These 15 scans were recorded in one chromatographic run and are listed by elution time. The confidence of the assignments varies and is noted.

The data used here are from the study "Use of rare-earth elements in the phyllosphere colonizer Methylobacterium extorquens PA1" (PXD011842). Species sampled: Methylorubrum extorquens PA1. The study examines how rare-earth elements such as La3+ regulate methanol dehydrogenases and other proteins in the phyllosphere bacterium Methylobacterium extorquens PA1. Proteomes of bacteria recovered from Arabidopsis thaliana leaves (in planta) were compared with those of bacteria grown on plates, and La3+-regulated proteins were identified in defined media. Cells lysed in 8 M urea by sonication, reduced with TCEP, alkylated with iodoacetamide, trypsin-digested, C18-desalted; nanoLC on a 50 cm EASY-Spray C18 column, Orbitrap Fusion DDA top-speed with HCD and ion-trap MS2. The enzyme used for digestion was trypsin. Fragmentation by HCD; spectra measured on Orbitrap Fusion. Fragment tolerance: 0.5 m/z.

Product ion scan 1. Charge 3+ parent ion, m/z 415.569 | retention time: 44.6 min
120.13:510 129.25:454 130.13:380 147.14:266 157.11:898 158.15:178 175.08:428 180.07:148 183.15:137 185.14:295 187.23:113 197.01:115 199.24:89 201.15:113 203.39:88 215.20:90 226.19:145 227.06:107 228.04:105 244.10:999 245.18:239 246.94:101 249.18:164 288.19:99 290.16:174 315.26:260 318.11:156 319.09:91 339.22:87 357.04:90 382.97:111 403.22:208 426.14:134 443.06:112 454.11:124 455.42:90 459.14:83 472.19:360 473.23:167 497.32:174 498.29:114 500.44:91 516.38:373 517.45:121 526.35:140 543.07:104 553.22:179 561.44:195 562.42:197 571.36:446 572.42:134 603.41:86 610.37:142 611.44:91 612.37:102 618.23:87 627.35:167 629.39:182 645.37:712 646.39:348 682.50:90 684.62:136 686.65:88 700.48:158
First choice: KDLDVLM[Oxidation]VAPK
Certainty: 99%
Species: Methylorubrum extorquens
Matched peaks:
y1+ 147.14
y2-H2O+ or b2-H2O+ 226.19
b2+ or y2+ 244.10
y3+ 315.26
b3-H2O+ 339.22
b4+ 472.19
b5+ 571.36
b5+ 13C 572.42

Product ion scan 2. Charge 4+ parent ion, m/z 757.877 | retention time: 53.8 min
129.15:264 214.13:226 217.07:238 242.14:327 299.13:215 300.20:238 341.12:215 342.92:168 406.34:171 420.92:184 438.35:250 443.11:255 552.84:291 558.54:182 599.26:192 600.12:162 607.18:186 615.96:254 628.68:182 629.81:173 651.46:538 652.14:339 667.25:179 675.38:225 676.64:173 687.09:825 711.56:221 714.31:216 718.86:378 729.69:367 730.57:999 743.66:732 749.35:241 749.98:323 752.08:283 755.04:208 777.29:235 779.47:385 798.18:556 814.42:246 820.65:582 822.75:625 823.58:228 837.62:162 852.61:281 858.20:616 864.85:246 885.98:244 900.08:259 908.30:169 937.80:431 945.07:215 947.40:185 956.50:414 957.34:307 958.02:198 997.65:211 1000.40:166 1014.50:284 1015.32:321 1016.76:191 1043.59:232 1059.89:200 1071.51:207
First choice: EAVRPEEGESETASALAASLGDKPVQGSSR
Certainty: 90%
Matched peaks:
b11++ 607.18
y13++ 651.46
y15++ 743.66
y17++ 822.75
y8+ 858.20
y19++ 908.30
y21++ 1016.76

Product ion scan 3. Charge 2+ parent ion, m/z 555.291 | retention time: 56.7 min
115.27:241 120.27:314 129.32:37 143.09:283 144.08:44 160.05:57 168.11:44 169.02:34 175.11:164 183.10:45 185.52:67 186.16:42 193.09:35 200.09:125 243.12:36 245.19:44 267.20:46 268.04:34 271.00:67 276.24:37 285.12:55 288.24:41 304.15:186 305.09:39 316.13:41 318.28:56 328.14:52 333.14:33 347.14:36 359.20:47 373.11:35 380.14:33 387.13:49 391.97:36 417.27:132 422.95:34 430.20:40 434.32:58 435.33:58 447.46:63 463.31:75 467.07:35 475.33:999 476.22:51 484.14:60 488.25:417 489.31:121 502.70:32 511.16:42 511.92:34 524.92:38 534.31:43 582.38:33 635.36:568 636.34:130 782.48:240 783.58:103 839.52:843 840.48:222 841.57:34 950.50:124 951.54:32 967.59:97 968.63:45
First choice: AAQGFFAIER
Certainty: 99%
Species: Methylorubrum extorquens
Matched peaks:
immonium F 120.27
b2+ 143.09
y1+ 175.11
a3+ 243.12
y2+ 304.15
y5++ 318.28
b4+ 328.14
y3+ 417.27
b5+ 475.33
b5+ 13C 476.22
y4+ 488.25
y4+ 13C 489.31
y5+ 635.36
y5+ 13C 636.34
y6+ 782.48
y6+ 13C 783.58
y7+ 839.52
y7+ 13C 840.48
y8-NH3+ 950.50
y8-NH3+ 13C 951.54
y8+ 967.59
y8+ 13C 968.63

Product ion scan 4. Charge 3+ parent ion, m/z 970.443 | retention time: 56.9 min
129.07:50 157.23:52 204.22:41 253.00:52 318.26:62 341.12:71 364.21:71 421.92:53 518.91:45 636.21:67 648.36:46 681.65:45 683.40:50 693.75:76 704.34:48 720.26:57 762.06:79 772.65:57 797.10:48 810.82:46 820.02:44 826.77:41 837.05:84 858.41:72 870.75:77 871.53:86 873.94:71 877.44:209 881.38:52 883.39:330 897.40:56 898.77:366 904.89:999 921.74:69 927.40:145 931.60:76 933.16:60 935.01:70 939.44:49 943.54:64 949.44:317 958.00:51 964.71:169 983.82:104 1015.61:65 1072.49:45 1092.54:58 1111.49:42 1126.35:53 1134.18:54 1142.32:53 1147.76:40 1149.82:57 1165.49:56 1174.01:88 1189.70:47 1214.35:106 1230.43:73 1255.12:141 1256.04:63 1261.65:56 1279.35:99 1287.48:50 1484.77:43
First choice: TPHDEWDYAGVNVM[Oxidation]MLSEQKDKDGK
Certainty: 45%
Competing matches: TPHDEWDYAGVNVMM[Oxidation]LSEQKDKDGK 45%
Too few site-determining ions to place the modification firmly.
Matched peaks for the leading candidate:
y1-H2O+ 129.07
y2+ 204.22
y14++ 820.02
b7+ 881.38
y23-H2O+++ or y23-NH3+++ 898.77
y23+++ 904.89
precursor-H2O+++ 964.71
y19++ 1072.49
y10+ 1147.76
y11-NH3+ 1261.65
b13+ 1484.77

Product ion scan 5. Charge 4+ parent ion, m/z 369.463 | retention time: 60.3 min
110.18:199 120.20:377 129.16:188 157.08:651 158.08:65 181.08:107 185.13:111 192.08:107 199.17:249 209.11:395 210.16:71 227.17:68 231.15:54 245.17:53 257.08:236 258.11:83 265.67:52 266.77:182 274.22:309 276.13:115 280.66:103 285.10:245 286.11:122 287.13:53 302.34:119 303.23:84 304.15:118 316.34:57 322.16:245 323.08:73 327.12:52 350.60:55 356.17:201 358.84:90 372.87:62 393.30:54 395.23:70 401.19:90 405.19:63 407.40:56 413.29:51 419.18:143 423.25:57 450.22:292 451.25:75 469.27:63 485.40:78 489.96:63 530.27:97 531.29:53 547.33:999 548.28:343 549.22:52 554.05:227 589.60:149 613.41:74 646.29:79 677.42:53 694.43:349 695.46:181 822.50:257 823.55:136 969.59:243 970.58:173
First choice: ALLAHFKFPFRQ
Certainty: 99%
Species: Methylorubrum extorquens
Matched peaks:
immonium H 110.18
immonium F 120.20
y1-H2O+ 129.16
a2+ 157.08
b2+ 185.13
y4++ 274.22
y2-H2O+ 285.10
y2+ 303.23
y3+ 450.22
y3+ 13C 451.25
y7++ 485.40
y4-NH3+ 530.27
y4+ 547.33
y4+ 13C 548.28
y8++ 554.05
y9++ 589.60
y5-NH3+ 677.42
y5+ 694.43
y5+ 13C 695.46
y6+ 822.50
y6+ 13C 823.55
y7+ 969.59
y7+ 13C 970.58

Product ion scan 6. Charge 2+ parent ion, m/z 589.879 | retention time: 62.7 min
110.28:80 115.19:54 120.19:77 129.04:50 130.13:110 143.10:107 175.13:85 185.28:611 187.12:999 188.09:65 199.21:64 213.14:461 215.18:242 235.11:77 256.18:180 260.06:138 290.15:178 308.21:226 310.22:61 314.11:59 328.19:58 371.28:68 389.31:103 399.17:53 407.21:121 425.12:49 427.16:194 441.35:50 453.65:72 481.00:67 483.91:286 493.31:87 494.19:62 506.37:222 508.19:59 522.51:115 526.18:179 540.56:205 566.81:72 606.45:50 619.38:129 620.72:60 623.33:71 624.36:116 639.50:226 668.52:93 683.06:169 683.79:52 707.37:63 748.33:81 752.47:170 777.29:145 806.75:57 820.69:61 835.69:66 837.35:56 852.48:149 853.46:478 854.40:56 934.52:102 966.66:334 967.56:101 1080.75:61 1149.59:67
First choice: VLITLLHELK
Certainty: 99%
Matched peaks:
y1-H2O+ 129.04
y1-NH3+ 130.13
a2+ 185.28
b2+ 213.14
y2+ 260.06
b3-H2O+ 308.21
y3-H2O+ 371.28
y3+ 389.31
a4+ 399.17
b4+ 427.16
y8++ 483.91
y4-H2O+ 508.19
y4+ 526.18
y9++ or b5+ 540.56
y5+ 639.50
y6+ 752.47
y7+ 853.46
y7+ 13C 854.40
y8+ 966.66
y8+ 13C 967.56

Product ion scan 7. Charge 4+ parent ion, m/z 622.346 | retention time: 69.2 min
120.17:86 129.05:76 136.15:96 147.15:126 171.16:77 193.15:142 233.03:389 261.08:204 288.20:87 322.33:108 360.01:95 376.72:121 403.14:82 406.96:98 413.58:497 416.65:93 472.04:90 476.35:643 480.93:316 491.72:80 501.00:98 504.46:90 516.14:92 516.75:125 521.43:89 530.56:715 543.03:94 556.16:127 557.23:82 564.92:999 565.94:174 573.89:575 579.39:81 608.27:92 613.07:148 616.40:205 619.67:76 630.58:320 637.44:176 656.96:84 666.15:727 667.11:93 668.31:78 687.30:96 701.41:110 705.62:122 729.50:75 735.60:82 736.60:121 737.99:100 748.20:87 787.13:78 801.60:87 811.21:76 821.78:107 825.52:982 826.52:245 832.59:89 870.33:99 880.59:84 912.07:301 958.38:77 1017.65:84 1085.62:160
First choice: RINPHTIQVSLAAPYPGTFLYK
Certainty: 90%
Species: Methylorubrum extorquens
Matched peaks:
immonium F 120.17
immonium Y 136.15
y1+ 147.15
y7++ 413.58
b8++ 480.93
b9++ 530.56
b10++ 573.89
b11++ 630.58
b12-H2O++ 656.96
b12++ 666.15
b13++ or b6-H2O+ 701.41
y7+ 825.52
y7+ 13C 826.52
b7+ 832.59
y9+ 1085.62

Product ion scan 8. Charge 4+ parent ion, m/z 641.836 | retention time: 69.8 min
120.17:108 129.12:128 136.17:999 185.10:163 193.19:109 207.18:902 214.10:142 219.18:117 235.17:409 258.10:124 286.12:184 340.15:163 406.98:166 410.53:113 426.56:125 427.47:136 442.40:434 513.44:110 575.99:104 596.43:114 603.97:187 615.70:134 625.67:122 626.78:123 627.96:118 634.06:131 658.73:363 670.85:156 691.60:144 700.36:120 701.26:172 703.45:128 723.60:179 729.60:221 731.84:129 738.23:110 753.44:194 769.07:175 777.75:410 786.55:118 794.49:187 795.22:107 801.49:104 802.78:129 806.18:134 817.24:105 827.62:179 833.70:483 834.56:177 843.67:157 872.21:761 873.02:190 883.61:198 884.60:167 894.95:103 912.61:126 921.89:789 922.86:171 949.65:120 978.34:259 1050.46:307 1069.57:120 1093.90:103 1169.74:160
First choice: YAGSSGSIVGMHTFGASAPIKDLLGK
Certainty: 99%
Species: Methylorubrum extorquens
Matched peaks:
immonium F 120.17
y1-H2O+ 129.12
immonium Y 136.17
a2+ 207.18
b2+ 235.17
y8++ 442.40
y13++ 658.73
y22+++ 729.60
y24+++ or y15++ 777.75
y7+ 786.55
a9+ 794.49
b17++ 806.18
y16++ 843.67
y17++ 872.21
y8+ 883.61
y18++ 921.89
y19++ 978.34
y21++ 1050.46
y22++ 1093.90
y12+ 1169.74

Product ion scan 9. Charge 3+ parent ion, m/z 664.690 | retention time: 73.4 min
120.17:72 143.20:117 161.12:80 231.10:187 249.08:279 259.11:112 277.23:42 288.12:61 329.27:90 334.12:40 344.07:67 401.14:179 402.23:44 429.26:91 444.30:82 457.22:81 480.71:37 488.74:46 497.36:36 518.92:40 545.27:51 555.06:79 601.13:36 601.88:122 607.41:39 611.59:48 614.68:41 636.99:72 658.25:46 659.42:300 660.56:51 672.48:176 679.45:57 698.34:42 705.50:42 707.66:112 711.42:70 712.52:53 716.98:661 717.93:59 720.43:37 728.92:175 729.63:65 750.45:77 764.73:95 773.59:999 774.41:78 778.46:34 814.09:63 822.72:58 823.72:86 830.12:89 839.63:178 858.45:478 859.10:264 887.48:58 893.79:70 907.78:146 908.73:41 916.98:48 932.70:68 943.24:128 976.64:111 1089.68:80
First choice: EFGLIDDILHKRPEPAAA
Certainty: 99%
Species: Methylorubrum extorquens
Matched peaks:
immonium F 120.17
y2-H2O+ 143.20
y2+ 161.12
a2+ 249.08
b2-H2O+ 259.11
b2+ 277.23
y4+ 329.27
b3+ 334.12
b4-H2O+ 429.26
y11++ 601.88
y12++ 659.42
y7+ 711.42
y13++ 716.98
y14-H2O++ 764.73
y14++ 773.59
b14-H2O++ 823.72
y15++ 830.12
y8+ 839.63
y16++ 858.45
b16-H2O++ 907.78
b17-H2O++ 943.24
y9+ 976.64
y10+ 1089.68

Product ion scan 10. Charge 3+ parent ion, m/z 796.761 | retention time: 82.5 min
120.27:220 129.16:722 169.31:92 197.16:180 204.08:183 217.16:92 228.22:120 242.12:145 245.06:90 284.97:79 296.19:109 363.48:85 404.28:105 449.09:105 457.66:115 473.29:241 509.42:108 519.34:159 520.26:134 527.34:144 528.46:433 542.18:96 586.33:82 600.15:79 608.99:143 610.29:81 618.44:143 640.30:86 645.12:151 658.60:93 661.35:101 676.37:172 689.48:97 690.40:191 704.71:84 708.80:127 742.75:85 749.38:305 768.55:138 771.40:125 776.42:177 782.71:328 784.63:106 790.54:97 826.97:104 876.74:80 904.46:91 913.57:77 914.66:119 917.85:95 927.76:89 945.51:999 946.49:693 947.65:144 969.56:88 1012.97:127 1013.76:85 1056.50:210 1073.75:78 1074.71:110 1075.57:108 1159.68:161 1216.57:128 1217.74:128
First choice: LKPGSATLPFFGVQPVMVDAEGK
Certainty: 99%
Species: Methylorubrum extorquens
Matched peaks:
immonium F 120.27
y1-H2O+ 129.16
y2+ 204.08
b2+ 242.12
y4+ 404.28
y9++ 473.29
y5+ 519.34
b12++ 608.99
y6+ 618.44
b13++ 658.60
y7+ 749.38
b8+ 768.55
b15++ 771.40
y9+ 945.51
y9+ 13C 946.49
y10-NH3+ 1056.50
y10+ 1073.75
b11+ 1159.68
b12+ 1216.57

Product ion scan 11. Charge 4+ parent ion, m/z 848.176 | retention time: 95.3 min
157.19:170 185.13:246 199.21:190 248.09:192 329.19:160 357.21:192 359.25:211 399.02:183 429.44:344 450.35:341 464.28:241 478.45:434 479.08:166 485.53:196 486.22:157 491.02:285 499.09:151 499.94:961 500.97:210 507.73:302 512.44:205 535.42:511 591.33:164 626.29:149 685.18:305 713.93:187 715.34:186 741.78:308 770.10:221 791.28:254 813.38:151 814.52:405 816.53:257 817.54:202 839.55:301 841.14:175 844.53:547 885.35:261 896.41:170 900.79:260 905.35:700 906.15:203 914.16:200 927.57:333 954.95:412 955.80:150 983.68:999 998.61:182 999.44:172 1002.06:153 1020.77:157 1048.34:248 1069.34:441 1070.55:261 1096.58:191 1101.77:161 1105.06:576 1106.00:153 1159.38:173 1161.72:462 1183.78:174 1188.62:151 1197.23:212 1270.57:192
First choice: EDDRQAVIAALNEGVIDVIVSDHNPQDVETK
Certainty: 99%
Matched peaks:
y2+ 248.09
y3-H2O+ 359.25
b8++ 464.28
b9++ 499.94
b10++ 535.42
y5+ 591.33
b5-H2O+ 626.29
y12++ 685.18
b6+ 715.34
y13++ or b14++ 741.78
y14++ or b15++ 791.28
b7+ 814.52
y7+ 816.53
y16++ 905.35
b8+ 927.57
y17++ or b18++ 954.95
b9+ 998.61

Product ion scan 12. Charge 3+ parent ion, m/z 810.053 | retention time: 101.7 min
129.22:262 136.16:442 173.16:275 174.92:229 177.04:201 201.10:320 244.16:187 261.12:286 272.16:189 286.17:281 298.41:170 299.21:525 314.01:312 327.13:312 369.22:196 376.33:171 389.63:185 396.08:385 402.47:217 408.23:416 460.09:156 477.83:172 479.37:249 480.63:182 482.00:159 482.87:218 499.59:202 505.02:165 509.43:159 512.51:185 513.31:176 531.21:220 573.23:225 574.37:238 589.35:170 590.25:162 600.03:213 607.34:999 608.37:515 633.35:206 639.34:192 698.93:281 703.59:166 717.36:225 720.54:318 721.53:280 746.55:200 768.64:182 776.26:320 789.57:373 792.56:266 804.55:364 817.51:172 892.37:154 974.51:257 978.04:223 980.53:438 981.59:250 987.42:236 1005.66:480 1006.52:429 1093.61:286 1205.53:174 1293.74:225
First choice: EAMAQFGSADSGASLGDILGAAFNK
Certainty: 90%
Species: Methylorubrum extorquens
Matched peaks:
a2+ 173.16
b2+ 201.10
y2-NH3+ 244.16
y2+ 261.12
y3+ 408.23
y4+ 479.37
b5+ 531.21
y6-H2O+ 589.35
y6+ 607.34
y6+ 13C 608.37
y13++ 639.34
b7-H2O+ 717.36
y7+ 720.54
y16++ 768.64
b17-H2O++ 789.57
y10+ 1005.66
b13-H2O+ or y12+ 1205.53

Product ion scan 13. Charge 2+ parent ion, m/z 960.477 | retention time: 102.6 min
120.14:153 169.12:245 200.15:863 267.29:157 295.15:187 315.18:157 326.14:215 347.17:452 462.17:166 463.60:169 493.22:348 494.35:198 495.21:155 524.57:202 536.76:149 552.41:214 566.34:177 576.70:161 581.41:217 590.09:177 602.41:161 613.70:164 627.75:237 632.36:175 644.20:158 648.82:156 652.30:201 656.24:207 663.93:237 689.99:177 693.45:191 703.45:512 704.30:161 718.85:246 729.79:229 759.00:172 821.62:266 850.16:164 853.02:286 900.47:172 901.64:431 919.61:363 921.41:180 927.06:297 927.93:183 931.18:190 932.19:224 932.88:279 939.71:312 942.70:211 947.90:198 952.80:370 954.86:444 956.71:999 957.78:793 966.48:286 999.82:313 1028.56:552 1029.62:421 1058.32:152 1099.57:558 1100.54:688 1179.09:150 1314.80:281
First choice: AQFFLDVAAGPFYGFNR
Certainty: 99%
Matched peaks:
immonium F 120.14
b2+ 200.15
b3+ 347.17
y4+ 493.22
y5+ 656.24
y7+ 900.47
y9+ 1028.56
y9+ 13C 1029.62
y10+ 1099.57
b11-NH3+ 1100.54

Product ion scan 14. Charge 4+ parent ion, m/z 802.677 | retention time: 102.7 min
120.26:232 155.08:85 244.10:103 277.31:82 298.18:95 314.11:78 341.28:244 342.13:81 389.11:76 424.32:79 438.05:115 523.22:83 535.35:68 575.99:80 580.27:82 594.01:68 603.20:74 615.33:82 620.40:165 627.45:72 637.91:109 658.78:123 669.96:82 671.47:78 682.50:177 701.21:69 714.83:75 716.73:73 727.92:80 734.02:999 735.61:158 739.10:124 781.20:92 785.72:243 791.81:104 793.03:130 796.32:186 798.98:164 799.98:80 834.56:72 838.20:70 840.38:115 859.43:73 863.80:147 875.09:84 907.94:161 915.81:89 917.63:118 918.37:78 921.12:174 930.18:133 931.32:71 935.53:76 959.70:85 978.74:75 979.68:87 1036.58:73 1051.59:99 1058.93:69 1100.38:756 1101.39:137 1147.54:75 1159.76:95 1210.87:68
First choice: QDAGTFEFLPGPLFHSLILVDEVNRAPPK
Certainty: 90%
Species: Methylorubrum extorquens
Matched peaks:
immonium F 120.26
b2+ 244.10
b3-NH3+ 298.18
y3+ 341.28
b6-NH3+ 603.20
b6+ 620.40
y6+ 682.50
y20+++ 734.02
y23+++ or b16-H2O++ 863.80
y16++ 918.37
y19++ 1051.59
y20++ 1100.38

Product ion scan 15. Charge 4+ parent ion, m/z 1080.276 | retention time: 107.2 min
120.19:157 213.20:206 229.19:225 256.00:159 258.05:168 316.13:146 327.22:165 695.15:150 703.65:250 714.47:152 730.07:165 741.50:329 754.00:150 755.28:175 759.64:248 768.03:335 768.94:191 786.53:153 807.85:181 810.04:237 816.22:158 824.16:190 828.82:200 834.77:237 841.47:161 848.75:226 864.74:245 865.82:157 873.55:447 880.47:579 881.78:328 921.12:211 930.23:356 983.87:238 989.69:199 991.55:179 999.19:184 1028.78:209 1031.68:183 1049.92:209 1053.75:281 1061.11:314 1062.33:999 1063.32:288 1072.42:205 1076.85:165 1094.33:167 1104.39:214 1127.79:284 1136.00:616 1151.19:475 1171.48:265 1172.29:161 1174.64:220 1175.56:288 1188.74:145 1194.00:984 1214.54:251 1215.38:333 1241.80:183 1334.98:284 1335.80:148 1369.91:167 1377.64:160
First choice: MVLDRVPDNFFAEVEQSAFGTGVLVDGIDFSDDKMLQGR
Certainty: 90%
Species: Methylorubrum extorquens
Matched peaks:
immonium F 120.19
b2-H2O+ 213.20
a3+ 316.13
b12++ 703.65
b6+ 714.47
y13++ 741.50
b13++ 768.03
b15++ 881.78
b17++ or y28-H2O+++ 989.69
y20++ 1062.33
y21++ 1136.00
y22++ 1171.48
y23++ 1214.54